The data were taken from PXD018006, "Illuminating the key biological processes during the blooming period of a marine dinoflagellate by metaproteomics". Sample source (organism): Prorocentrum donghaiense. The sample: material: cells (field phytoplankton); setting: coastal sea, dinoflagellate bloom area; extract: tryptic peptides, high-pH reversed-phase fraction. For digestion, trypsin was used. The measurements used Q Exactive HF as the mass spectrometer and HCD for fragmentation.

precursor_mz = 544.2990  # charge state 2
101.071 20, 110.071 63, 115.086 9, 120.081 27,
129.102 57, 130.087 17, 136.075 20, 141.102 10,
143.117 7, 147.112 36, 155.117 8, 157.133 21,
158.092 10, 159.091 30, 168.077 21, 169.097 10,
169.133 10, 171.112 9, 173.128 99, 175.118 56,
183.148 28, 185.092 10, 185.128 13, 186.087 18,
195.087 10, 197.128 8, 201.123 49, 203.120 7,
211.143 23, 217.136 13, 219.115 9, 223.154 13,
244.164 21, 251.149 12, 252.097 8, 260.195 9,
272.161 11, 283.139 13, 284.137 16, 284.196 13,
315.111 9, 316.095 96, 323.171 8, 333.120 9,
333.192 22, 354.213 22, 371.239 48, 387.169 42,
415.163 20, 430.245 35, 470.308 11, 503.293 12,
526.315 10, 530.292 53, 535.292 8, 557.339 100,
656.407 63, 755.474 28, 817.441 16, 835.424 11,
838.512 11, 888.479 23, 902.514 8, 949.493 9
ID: QGM[Oxidation]VVSVPVR
Certainty: firm
Formula: C46H82N14O14S
Calculated monoisotopic mass: 1086.5856 Da
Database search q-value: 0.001
Protein match: N-acetyl-gamma-glutamyl-phosphate reductase dimerisation domain-containing protein (PCOR1329_LOCUS21426, A0ABN9RNN5)
Precursor neutral mass: 1086.583 Da
Order taken from the database: Q1-G2, P8-V9
What each peak is: 101.071: a1, 158.092: a2, 168.077: b2-H2O, 175.118: y1, 186.087: b2, 315.111: b3-H2O, 316.095: b3-NH3, 333.120: b3, 354.213: y3-NH3, 371.239: y3, 415.163: b4-NH3, 470.308: y4, 535.292: precursor-H2O++, 557.339: y5, 656.407: y6, 755.474: y7, 838.512: y8-CH4SO, 902.514: y8